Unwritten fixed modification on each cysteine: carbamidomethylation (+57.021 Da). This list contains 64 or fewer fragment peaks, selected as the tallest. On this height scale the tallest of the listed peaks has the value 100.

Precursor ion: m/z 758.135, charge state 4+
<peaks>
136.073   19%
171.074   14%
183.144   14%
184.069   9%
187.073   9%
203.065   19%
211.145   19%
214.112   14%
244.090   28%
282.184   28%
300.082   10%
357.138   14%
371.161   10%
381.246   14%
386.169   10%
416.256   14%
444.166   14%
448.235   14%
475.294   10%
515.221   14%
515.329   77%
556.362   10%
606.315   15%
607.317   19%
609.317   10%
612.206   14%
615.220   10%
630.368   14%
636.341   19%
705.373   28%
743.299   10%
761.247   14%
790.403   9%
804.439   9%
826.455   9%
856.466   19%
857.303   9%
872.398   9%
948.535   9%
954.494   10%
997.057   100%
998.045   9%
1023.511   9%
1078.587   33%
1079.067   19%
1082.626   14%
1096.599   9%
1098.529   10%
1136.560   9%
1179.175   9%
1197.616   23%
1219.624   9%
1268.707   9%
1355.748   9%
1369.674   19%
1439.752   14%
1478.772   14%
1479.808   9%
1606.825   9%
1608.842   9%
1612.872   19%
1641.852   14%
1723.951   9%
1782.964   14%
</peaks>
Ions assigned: y3 +QLR (416.256), y4 +V (515.329), y5 +D (630.368), y10^2 (636.341), y13 +LID (1612.872), y14^2 +V (856.466), y15 +A (1782.964), y16^2 +I (948.535), y17^2 +P (997.057), y18^2 +Y (1078.587), b2 +(ac)-AG (171.074), b4 +AD (357.138), b5 +S (444.166), b8 +DDS (761.247), y11-17 (1369.674), internal DS (203.065), internal PI (211.145), internal NE (244.090), internal PIAV (381.246), internal RNED (515.221), immonium Y (136.073)
Interpretation: (ac)-AGADSDDSLYPIAVLIDELRNEDVQLR - 0.99
Modified residues: acetylation on the N-terminus
Formula: C130H209N35O48
Calculated mass: 3028.4989 Da
Bond coverage: 14 of 26
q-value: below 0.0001
Order not shown by the fragments: A1-G2, A3-D4, D6-S8, L15-D17, E18-E22, Q25-R27

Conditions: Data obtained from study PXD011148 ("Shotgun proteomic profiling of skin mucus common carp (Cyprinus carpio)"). Sample from Cyprinus carpio. Experimental condition: material: skin mucus; treatment: Ichthyophthirius multifiliis exposure by cohabitation; time: 9 days post-exposure; group: exposed 9 days. Protein cleavage by trypsin. MS used: TripleTOF 5600.